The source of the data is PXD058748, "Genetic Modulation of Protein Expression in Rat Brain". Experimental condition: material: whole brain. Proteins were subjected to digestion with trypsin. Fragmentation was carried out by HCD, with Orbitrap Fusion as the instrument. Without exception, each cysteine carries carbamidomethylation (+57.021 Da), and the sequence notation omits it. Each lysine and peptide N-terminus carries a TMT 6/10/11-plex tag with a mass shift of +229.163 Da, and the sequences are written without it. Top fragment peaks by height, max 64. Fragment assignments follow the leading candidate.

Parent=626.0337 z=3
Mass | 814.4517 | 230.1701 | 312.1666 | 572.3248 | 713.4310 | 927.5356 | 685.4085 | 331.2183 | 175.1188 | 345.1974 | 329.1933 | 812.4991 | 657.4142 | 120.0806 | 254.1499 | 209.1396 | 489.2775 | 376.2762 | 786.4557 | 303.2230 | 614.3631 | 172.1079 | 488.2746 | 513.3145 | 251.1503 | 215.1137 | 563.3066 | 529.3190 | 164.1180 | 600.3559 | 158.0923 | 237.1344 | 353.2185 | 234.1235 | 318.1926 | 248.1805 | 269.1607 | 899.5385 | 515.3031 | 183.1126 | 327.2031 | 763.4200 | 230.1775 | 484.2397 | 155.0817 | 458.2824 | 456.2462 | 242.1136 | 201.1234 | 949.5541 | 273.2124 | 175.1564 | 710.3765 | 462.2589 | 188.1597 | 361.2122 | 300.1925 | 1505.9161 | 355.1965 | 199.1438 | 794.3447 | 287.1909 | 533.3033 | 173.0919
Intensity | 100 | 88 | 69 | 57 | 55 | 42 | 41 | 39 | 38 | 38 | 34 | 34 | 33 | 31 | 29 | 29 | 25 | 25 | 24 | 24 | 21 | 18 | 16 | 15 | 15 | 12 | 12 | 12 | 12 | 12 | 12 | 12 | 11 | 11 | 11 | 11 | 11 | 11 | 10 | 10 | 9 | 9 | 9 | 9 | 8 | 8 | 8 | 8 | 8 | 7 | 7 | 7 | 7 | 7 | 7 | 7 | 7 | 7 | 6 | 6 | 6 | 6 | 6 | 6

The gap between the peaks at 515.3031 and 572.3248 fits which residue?
The residue matching the gap of 57.0217 is glycine (G), residue mass 57.0215.

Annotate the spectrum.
{"175.12": "y1 +R", "329.19": "y3 +PG", "513.31": "y5 +AL", "614.36": "y6 +T", "713.43": "y7 +V", "812.50": "y8 +V", "949.55": "y9 +H", "331.22": "b1 +T", "515.30": "b3 +PS", "572.32": "b4 +G", "685.41": "b5 +L", "814.45": "b6 +E", "927.54": "b7 +L", "158.09": "y1-NH3", "215.11": "y2-NH3", "312.17": "y3-NH3", "303.22": "a1", "657.41": "a5", "786.46": "a6", "899.54": "a7", "155.08": "internal-PG", "173.09": "internal-TA", "183.11": "internal-VT-H2O", "199.14": "internal-VV", "201.12": "internal-VT", "209.14": "internal-HV-CO", "237.13": "internal-HV", "242.11": "internal-PSG", "251.15": "internal-LH", "300.19": "internal-VVT", "355.20": "internal-PSGL", "484.24": "internal-PSGLE", "230.17": "whole tag"}

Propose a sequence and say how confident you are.
1) TPSGLELHVVTALPGR, probability 0.99